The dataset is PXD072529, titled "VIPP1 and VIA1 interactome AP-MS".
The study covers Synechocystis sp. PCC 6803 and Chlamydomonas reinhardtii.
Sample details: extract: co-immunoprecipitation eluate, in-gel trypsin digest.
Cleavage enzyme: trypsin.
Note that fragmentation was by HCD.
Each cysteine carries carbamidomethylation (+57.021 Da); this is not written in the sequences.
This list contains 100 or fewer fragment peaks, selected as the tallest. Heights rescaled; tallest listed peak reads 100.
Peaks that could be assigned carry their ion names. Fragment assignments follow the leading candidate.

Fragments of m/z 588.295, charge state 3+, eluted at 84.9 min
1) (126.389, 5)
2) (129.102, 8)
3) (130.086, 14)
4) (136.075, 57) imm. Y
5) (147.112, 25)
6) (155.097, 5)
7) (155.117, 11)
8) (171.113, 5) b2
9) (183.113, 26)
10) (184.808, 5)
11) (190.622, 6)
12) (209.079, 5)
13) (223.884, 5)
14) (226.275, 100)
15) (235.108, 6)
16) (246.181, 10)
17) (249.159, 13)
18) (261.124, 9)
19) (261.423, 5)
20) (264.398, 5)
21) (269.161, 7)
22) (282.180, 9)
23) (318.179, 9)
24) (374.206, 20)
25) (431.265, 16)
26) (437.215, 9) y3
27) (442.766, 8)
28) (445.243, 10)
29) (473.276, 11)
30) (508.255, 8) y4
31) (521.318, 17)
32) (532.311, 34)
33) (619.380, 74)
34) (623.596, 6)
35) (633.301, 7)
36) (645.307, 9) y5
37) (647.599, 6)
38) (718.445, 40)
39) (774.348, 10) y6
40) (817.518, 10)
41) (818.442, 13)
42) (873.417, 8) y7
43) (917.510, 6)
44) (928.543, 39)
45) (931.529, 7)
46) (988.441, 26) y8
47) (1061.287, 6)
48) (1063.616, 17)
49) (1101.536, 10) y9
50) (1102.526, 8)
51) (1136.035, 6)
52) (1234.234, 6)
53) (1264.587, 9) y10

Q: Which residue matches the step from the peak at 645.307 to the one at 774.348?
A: A gap of 129.041 fits glutamate (E), residue mass 129.043.

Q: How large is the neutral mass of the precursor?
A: M = (m/z − 1.00728) × 3 = 1761.863 Da.

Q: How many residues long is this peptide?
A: It has 16 residues.

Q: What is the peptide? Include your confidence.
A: LGGTVAYIDVEHAFDR [very high, 99%]